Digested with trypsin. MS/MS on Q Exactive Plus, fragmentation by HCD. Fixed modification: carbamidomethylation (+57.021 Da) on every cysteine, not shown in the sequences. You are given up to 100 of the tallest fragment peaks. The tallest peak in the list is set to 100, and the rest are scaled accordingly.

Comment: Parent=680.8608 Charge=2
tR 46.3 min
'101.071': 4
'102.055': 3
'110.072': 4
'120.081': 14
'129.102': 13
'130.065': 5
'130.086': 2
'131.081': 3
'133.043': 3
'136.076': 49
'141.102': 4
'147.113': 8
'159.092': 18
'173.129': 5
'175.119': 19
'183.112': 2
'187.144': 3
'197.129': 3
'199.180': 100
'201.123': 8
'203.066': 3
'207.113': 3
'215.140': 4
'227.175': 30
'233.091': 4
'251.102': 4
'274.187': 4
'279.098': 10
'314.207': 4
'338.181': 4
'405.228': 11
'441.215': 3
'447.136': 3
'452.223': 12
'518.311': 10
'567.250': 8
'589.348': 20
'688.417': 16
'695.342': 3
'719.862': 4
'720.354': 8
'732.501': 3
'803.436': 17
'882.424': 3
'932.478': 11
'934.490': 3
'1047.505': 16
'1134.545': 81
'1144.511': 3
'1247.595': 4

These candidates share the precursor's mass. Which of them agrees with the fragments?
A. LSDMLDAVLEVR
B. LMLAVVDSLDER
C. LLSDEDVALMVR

It's C: LLSDEDVALMVR. b and y ions matched: 3 for A, 2 for B and 12 for C.

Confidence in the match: 0.99
Peak annotations: 102.06 imm(E) | 173.13 int LS-CO | 175.12 y1 | 183.11 int LS-H2O | 199.18 a2 | 201.12 int LS | 203.07 int SD | 227.18 b2 | 274.19 y2 | 314.21 b3 | 405.23 y3 | 447.14 int SDED | 518.31 y4 | 589.35 y5 | 688.42 y6 | 803.44 y7 | 932.48 y8 | 1047.51 y9 | 1134.55 y10